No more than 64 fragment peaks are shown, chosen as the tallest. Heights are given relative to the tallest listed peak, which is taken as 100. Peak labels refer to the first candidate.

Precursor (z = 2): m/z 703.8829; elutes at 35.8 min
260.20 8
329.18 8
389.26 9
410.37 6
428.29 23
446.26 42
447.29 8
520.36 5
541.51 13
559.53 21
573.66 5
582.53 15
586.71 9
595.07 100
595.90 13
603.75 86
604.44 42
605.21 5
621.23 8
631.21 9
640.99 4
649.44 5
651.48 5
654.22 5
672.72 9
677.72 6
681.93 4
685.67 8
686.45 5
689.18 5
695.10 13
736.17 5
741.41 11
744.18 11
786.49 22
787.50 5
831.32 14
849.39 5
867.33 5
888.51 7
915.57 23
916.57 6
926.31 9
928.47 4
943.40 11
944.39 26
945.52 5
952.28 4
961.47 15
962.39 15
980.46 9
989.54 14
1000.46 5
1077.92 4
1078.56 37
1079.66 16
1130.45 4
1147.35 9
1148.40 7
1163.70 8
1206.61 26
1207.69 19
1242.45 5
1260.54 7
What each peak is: {"260.20": "y2+ +LK", "389.26": "y3+ +E", "446.26": "y4+ +G", "559.53": "y5+ +L", "786.49": "y7+ +NL", "915.57": "y8+ +E", "1078.56": "y9+ +Y", "1206.61": "y10+ +Q", "603.75": "y10++", "329.18": "b3+ +TVQ", "621.23": "b5+ +YE", "961.47": "b8+ +NLL", "1260.54": "b11+ +GEL", "428.29": "y4-H2O+", "595.07": "y10-H2O++", "831.32": "b7-NH3+", "943.40": "b8-H2O+", "944.39": "b8-NH3+", "1000.46": "b9-H2O+", "1130.45": "b10-NH3+", "695.10": "precursor-H2O++", "447.29": "y4+ M+1", "787.50": "y7+ M+1", "916.57": "y8+ M+1", "945.52": "b8-NH3+ M+1", "1079.66": "y9+ M+1", "1207.69": "y10+ M+1"}
Putative peptide: TVQYENLLGELK - 0.99
Chemical formula: C63H103N15O21
Precursor mass error: +4.2 ppm
Bond coverage: 9 of 11
Protein: Uncharacterized protein (Tb08.26N11.500, Q581X9)
Protein positions: 211-222
Protein's organism: Trypanosoma brucei
Order taken from the database: T1-V2, N6-L7

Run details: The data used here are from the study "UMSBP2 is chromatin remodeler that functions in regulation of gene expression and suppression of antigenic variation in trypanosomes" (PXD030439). Sample from Trypanosoma brucei. Cell lysate passed over TbUMSBP2 affinity column; high-salt eluates separated by SDS-PAGE, bands excised and trypsin-digested; peptides analysed by LC-MS/MS on LTQ Orbitrap. The sample: material: cell lysate; treatment: affinity pull-down with TbUMSBP2 bait; extract: high-salt eluate, SDS-PAGE gel band, tryptic digest. Proteins were proteolysed with trypsin. Instrument: LTQ Orbitrap; fragmentation: CID. Fragments were measured at unit resolution, so match them within 0.5 m/z.